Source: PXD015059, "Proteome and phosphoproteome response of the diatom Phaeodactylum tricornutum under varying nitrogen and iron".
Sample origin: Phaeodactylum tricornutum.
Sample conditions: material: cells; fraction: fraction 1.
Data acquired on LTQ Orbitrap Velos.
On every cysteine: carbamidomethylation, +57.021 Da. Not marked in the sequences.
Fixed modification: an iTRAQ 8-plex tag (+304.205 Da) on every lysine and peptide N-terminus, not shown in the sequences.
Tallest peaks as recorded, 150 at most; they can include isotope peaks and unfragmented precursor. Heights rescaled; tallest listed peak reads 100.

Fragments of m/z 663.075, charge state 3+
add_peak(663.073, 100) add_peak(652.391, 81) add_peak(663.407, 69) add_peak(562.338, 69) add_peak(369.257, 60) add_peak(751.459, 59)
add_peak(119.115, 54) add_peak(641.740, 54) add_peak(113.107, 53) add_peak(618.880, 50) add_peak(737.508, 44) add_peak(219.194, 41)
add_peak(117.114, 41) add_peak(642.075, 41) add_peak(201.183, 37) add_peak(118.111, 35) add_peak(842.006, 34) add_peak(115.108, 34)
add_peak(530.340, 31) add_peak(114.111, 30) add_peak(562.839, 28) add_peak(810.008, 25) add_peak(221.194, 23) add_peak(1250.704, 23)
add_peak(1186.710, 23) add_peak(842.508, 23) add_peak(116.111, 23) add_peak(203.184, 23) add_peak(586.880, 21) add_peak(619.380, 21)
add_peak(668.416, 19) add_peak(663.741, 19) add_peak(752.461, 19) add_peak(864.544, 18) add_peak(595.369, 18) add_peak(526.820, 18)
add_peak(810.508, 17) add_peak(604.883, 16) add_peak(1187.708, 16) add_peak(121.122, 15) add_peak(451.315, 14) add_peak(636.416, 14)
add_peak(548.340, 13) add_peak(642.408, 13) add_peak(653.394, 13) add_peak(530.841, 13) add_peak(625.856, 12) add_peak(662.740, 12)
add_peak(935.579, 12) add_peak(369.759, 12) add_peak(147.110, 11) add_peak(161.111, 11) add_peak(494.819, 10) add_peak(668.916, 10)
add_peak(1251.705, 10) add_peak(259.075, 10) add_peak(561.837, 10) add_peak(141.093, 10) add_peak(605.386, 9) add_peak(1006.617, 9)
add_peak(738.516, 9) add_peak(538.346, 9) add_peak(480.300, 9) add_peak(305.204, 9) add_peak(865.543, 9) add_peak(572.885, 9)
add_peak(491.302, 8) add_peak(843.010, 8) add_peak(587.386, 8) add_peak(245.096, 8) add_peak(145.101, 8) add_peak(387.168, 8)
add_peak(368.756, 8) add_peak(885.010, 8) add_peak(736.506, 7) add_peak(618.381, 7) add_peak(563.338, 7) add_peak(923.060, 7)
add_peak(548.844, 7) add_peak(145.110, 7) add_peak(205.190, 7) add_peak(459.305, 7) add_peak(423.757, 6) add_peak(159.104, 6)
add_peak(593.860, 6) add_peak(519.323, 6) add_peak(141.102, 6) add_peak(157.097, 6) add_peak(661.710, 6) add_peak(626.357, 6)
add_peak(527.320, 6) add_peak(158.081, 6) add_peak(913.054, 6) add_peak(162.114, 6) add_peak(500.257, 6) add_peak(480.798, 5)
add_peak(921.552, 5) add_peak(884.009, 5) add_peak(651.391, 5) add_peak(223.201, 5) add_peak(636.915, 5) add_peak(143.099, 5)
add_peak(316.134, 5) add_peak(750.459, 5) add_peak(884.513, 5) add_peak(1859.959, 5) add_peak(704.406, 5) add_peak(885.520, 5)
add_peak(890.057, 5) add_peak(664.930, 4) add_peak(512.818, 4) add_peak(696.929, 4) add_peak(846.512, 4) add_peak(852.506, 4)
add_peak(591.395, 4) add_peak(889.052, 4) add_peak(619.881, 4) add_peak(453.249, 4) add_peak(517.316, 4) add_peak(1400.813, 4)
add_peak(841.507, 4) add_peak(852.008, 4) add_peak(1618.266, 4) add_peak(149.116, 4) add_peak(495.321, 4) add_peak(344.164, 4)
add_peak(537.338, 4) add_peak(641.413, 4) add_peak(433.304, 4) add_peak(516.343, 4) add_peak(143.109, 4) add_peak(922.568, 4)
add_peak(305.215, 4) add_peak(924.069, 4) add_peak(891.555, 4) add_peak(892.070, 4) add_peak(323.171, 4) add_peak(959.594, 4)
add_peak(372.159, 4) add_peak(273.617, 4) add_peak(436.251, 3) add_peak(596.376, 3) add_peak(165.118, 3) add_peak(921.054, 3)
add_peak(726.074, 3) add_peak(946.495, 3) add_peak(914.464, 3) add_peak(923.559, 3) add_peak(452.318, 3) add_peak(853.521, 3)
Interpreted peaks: 451.315 y1 +K; 538.346 y2 +S; 595.369 y3 +G; 652.391 y4 +G; 751.459 y5 +V; 864.544 y6 +I; 935.579 y7 +A; 1006.617 y8 +A; 1250.704 y10 +PM[+15.9949]; 625.856 y10++; 737.508 b1 +K; 369.257 b1++; 491.302 b3++ +PM[+15.9949]; 526.820 b4++ +A; 562.338 b5++ +A; 618.880 b6++ +I; 668.416 b7++ +V; 696.929 b8++ +G; 433.304 y1-H2O; 1186.710 y10-CH4SO; 593.860 y10-CH4SO++; 641.740 precursor-CH4SO+++; 663.073 precursor+++; 157.097 int VG; 245.096 int PM[+15.9949]; 316.134 int PM[+15.9949]A; 387.168 int PM[+15.9949]AA; 500.257 int PM[+15.9949]AAI; 305.215 cleaved tag; 113.107 reporter; 114.111 reporter; 115.108 reporter; 116.111 reporter; 117.114 reporter; 118.111 reporter; 119.115 reporter; 121.122 reporter; 369.759 b1++ isotope; 452.318 y1 isotope; 527.320 b4++ isotope; 562.839 b5++ isotope; 563.338 b5++ 2nd isotope; 596.376 y3 isotope; 619.380 b6++ isotope; 619.881 b6++ 2nd isotope; 626.357 y10++ isotope; 642.075 precursor-CH4SO+++ isotope; 642.408 precursor-CH4SO+++ 2nd isotope; 653.394 y4 isotope; 663.407 precursor+++ isotope; 663.741 precursor+++ 2nd isotope; 668.916 b7++ isotope; 738.516 b1 isotope; 752.461 y5 isotope; 865.543 y6 isotope; 1187.708 y10-CH4SO isotope; 1251.705 y10 isotope
Likeliest peptide: KPM[+15.9949]AAIVGGSK (strong, 90%); else KP[+15.9949]MAAIVGGSK (very weak, 10%)
These differ only in where the modification sits.
Elemental formula: C67[13C]21H155N22[15N]3O23S | Observed mass: 1986.203 Da